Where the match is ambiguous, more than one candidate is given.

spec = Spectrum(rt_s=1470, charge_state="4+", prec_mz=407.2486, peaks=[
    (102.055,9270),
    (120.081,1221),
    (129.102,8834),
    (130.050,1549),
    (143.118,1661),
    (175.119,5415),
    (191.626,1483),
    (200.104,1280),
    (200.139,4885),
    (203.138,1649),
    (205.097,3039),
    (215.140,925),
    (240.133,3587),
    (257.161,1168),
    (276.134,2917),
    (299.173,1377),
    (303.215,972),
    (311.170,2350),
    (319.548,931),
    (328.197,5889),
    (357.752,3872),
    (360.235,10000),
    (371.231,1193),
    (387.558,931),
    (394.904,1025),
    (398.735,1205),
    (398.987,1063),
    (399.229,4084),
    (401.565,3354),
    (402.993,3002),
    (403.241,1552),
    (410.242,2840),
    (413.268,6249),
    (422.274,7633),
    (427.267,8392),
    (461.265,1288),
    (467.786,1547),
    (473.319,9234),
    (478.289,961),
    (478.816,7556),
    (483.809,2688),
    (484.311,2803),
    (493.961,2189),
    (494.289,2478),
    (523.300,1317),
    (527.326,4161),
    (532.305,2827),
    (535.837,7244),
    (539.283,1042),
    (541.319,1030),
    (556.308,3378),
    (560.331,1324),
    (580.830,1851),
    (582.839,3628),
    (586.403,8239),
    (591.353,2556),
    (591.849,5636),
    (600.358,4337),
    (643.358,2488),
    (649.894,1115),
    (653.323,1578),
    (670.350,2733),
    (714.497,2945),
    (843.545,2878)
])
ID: KQAVENLEKLLGKR
Assignment confidence: almost certain
Modified residues: none | Molecular formula: C71H128N22O21 | Monoisotopic mass: 1624.9624 Da | Bond coverage: 12 of 13 | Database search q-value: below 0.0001 | From protein: Alpha-2-macroglobulin domain protein (Amuc_1565, B2ULJ9) | Taxon: Akkermansia muciniphila | Observed mass: 1624.965 Da | Residues whose order the peaks leave open: K1-Q2
What each peak is:
102.055: immonium E
120.081: b2-H2O^2+
175.119: y1
200.104: QA internal
240.133: b2-NH3
257.161: b2
299.173: QAV internal
303.215: y2
311.170: b3-NH3
319.548: y8^3+
328.197: b3
357.752: y6^2+
360.235: y3
371.231: LEK internal
402.993: precursor-NH3^4+
403.241: precursor-NH3^4+ iso1
410.242: b4-NH3
413.268: y7-H2O^2+
422.274: y7^2+
427.267: b4
473.319: y4
478.816: y8^2+
484.311: LEKL internal
527.326: y9-NH3^2+
535.837: y9^2+
539.283: b5-NH3
556.308: b5
586.403: y5
591.353: y10-H2O^2+
591.849: y10-NH3^2+
600.358: y10^2+
649.894: y11^2+
653.323: b6-NH3
670.350: b6
714.497: y6
843.545: y7

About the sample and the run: Sample species: Akkermansia muciniphila ATCC BAA-835. Conditions of this sample: strain: MucT (ATCC BAA-835); material: cells; medium: basal medium; treatment: vehicle control; time: 21 h. Digest: trypsin. Instrument = Orbitrap Exploris 480; fragmentation = HCD.